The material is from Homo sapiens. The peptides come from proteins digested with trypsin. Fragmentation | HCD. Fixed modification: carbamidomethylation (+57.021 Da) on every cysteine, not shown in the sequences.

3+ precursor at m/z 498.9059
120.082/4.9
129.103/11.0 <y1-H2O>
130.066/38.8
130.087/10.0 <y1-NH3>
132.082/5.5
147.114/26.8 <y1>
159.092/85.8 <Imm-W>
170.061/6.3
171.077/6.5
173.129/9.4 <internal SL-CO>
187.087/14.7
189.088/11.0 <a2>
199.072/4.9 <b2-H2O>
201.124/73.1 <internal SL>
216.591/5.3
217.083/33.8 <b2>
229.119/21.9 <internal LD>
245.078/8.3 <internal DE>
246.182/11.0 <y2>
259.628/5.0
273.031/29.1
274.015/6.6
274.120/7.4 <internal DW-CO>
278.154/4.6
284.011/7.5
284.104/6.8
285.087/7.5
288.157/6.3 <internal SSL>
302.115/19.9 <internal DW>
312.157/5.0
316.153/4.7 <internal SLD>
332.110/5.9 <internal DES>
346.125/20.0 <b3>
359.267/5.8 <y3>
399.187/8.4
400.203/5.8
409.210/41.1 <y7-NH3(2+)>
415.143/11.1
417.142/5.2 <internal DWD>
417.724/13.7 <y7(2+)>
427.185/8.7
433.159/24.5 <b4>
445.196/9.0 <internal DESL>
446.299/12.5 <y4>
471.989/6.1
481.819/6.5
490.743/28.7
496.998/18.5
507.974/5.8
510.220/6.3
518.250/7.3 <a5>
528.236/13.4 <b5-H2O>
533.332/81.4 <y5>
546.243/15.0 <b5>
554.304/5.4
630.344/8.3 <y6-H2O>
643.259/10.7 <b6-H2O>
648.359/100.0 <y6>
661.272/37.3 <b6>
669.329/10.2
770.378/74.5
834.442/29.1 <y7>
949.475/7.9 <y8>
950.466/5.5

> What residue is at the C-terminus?
Lysine, written K.

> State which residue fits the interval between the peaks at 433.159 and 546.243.
Measured gap 113.084 versus residue mass 113.084: a match to leucine or isoleucine (L/I).

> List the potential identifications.
TDESLDWDSSLVK 0.99

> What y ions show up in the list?
y1, y2, y3, y4, y5, y6, y7 and y8.

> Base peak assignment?
For m/z 648.359, the assignment is y6: the last 6 residues (DSSLVK), charge 1+.

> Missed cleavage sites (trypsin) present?
There are none.

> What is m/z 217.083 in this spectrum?
The peak at m/z 217.083 is the ion b2, which here means the first 2 residues (TD), charge 1+.